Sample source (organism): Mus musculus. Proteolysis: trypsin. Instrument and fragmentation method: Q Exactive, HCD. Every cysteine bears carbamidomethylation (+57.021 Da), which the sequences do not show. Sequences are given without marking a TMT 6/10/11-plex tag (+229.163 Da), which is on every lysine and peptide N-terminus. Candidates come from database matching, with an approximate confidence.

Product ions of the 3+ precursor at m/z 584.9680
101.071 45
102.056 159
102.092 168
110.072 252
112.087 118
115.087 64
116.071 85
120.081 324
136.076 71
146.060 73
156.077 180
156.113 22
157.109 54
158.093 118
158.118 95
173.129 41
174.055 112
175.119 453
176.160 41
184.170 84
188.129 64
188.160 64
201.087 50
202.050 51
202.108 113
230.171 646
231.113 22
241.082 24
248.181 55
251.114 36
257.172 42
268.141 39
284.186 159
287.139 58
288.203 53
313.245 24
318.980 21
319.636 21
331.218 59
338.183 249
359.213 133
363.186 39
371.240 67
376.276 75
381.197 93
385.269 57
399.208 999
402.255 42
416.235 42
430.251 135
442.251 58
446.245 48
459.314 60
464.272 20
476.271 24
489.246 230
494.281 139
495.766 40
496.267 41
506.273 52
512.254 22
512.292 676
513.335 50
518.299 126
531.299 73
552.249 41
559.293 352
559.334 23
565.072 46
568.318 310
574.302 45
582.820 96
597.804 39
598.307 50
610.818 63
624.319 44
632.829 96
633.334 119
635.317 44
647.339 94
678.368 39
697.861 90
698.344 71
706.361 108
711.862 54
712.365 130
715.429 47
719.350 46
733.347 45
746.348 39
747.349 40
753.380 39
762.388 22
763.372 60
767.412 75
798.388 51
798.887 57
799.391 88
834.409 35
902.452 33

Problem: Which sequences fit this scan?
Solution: EAEFQRQEW[+31.9898]IR
Conf.: highly likely

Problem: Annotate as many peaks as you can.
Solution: [(230.17, "tag ion"), (175.12, "y1"), (559.29, "b3"), (120.08, "Imm-F"), (489.25, "y3-NH3"), (102.06, "Imm-E"), (430.25, "b2"), (359.21, "b1"), (112.09, "Imm-R-NH3"), (158.09, "y1-NH3"), (706.36, "b4"), (531.30, "a3"), (763.37, "y5"), (331.22, "a1"), (157.11, "y1-H2O"), (288.20, "y2"), (506.27, "y3"), (598.31, "y8^2+ M+1"), (733.35, "b9^2+"), (101.07, "Imm-Q"), (635.32, "y4"), (624.32, "b8^2+"), (402.26, "a2"), (496.27, "b6^2+ M+1"), (495.77, "b6^2+"), (597.80, "y8^2+"), (678.37, "a4"), (746.35, "y5-NH3"), (902.45, "y6-NH3")]